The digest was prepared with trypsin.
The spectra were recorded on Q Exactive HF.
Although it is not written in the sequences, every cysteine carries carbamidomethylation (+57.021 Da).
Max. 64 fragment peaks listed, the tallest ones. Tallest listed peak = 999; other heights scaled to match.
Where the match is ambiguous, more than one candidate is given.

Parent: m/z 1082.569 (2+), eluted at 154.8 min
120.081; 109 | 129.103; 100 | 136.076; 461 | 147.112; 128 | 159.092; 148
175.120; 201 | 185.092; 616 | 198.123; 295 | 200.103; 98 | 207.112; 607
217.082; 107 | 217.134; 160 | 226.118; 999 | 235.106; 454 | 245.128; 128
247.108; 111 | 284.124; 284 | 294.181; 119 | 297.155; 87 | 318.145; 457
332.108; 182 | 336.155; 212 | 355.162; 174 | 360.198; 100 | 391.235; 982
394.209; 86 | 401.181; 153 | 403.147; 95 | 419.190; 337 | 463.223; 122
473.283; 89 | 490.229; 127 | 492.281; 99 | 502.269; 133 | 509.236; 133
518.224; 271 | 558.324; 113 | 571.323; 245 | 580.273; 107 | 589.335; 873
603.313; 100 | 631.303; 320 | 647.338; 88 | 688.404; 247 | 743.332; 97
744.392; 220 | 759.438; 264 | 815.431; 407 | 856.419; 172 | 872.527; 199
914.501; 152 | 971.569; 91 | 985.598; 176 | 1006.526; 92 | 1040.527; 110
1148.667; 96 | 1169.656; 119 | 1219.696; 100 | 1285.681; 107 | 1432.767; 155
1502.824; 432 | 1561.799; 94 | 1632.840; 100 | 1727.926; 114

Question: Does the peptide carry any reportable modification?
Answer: No reportable modification.

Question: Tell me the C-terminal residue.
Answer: That is lysine (K).

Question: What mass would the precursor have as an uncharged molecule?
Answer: It comes to 2163.123 Da, via (m/z − 1.00728) × 2.

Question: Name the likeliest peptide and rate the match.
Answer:
1. AYTTPQPADAYLIAVPTPFK (0.99)

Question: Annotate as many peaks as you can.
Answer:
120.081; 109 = imm(F) | 129.103; 100 = y1-H2O | 136.076; 461 = imm(Y) | 147.112; 128 = y1 | 159.092; 148 = ?
175.120; 201 = ? | 185.092; 616 = ? | 198.123; 295 = internal PQ-CO | 200.103; 98 = ? | 207.112; 607 = a2
217.082; 107 = ? | 217.134; 160 = internal PF-CO | 226.118; 999 = internal PQ | 235.106; 454 = b2 | 245.128; 128 = internal PF
247.108; 111 = ? | 284.124; 284 = internal PAD | 294.181; 119 = y2 | 297.155; 87 = internal QPA | 318.145; 457 = b3-H2O
332.108; 182 = ? | 336.155; 212 = b3 | 355.162; 174 = internal PADA | 360.198; 100 = ? | 391.235; 982 = y3
394.209; 86 = internal PQPA | 401.181; 153 = ? | 403.147; 95 = ? | 419.190; 337 = b4-H2O | 463.223; 122 = ?
473.283; 89 = ? | 490.229; 127 = ? | 492.281; 99 = y4 | 502.269; 133 = ? | 509.236; 133 = internal PQPAD
518.224; 271 = internal PADAY | 558.324; 113 = ? | 571.323; 245 = y5-H2O | 580.273; 107 = internal PQPADA | 589.335; 873 = y5
603.313; 100 = ? | 631.303; 320 = ? | 647.338; 88 = ? | 688.404; 247 = y6 | 743.332; 97 = ?
744.392; 220 = ? | 759.438; 264 = y7 | 815.431; 407 = ? | 856.419; 172 = ? | 872.527; 199 = y8
914.501; 152 = ? | 971.569; 91 = ? | 985.598; 176 = y9 | 1006.526; 92 = ? | 1040.527; 110 = ?
1148.667; 96 = y10 | 1169.656; 119 = ? | 1219.696; 100 = y11 | 1285.681; 107 = ? | 1432.767; 155 = ?
1502.824; 432 = y14 | 1561.799; 94 = ? | 1632.840; 100 = ? | 1727.926; 114 = y16

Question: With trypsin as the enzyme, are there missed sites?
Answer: Missed sites: 0.